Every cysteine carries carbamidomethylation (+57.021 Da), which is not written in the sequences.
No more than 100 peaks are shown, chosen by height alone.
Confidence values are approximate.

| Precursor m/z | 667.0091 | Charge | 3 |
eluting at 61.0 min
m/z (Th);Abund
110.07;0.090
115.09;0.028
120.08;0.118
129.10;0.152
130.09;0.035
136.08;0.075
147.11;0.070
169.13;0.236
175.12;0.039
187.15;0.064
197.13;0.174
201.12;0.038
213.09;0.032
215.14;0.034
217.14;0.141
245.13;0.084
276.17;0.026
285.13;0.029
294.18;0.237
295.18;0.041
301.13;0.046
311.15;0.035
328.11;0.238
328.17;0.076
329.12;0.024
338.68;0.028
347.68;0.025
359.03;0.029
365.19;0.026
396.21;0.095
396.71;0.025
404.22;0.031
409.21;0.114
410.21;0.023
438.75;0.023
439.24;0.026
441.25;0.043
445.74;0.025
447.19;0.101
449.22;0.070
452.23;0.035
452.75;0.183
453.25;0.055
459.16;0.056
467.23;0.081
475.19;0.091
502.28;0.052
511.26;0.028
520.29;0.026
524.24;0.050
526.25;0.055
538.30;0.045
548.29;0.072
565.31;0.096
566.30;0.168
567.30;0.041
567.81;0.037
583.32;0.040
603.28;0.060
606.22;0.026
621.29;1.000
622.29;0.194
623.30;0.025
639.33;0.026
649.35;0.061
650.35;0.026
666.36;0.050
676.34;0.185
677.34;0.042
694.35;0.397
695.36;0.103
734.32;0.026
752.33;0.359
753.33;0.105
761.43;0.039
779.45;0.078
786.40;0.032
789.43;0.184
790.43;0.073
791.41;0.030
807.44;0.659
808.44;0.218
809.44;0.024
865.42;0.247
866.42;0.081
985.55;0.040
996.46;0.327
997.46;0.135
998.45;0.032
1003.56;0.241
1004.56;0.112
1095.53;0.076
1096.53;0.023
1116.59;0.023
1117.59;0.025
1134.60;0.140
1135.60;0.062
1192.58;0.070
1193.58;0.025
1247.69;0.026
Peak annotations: y1 = 147.11 | y2 = 294.18 | y3 = 409.21 | y4 = 524.24 | y5 = 621.29 | y5 2+ = 311.15 | y6 = 752.33 | y7 = 865.42 | y8 = 996.46 | y9 = 1095.53 | y10 = 1192.58 | b4 = 467.23 | b5 = 566.30 | b6 = 694.35 | b6 2+ = 347.68 | b7 = 807.44 | b7 2+ = 404.22 | b8 2+ = 452.75 | b9 = 1003.56 | b9 2+ = 502.28 | b10 = 1134.60 | b11 = 1247.69 | y1-H2O = 129.10 | y1-NH3 = 130.09 | y2-H2O = 276.17 | y5-H2O = 603.28 | y6-H2O = 734.32 | b4-H2O = 449.22 | b5-H2O = 548.29 | b6-H2O = 676.34 | b6-H2O 2+ = 338.68 | b7-H2O = 789.43 | b9-H2O = 985.55 | b10-H2O = 1116.59 | b10-NH3 = 1117.59 | a2 = 215.14 | a5 = 538.30 | a6 = 666.36 | a7 = 779.45 | internal PV-CO = 169.13 | internal PV = 197.13 | internal LS = 201.12 | internal PD = 213.09 | internal ML-CO = 217.14 | internal ML = 245.13 | internal PDD = 328.11 | internal PVM = 328.17 | internal HVQ = 365.19 | internal IPVM = 441.25 | internal SHVQ = 452.23 | internal MPDD = 459.16 | internal PDDF = 475.19 | Imm-H = 110.07 | Imm-F = 120.08 | y2 isotope = 295.18 | internal PDD isotope = 329.12 | y3 isotope = 410.21 | b8 2+ isotope = 453.25 | b5 isotope = 567.30 | y5 isotope = 622.29 | y5 2nd isotope = 623.30 | b6-H2O isotope = 677.34 | b6 isotope = 695.36 | y6 isotope = 753.33 | b7-H2O isotope = 790.43 | b7 isotope = 808.44 | b7 2nd isotope = 809.44 | y7 isotope = 866.42 | y8 isotope = 997.46 | b9 isotope = 1004.56 | y9 isotope = 1096.53 | b10 isotope = 1135.60 | y10 isotope = 1193.58
Candidate: ELSHVQIPVMLMPDDFK, probability 99%
Formula: C90H143N21O26S2 | Monoisotopic mass: 1997.9955 Da | Error: +5.0 ppm | Share of listed intensity explained: 88% | Stretches of unproven order: E1-H4

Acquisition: organism=Homo sapiens. Which fragmentation method? HCD.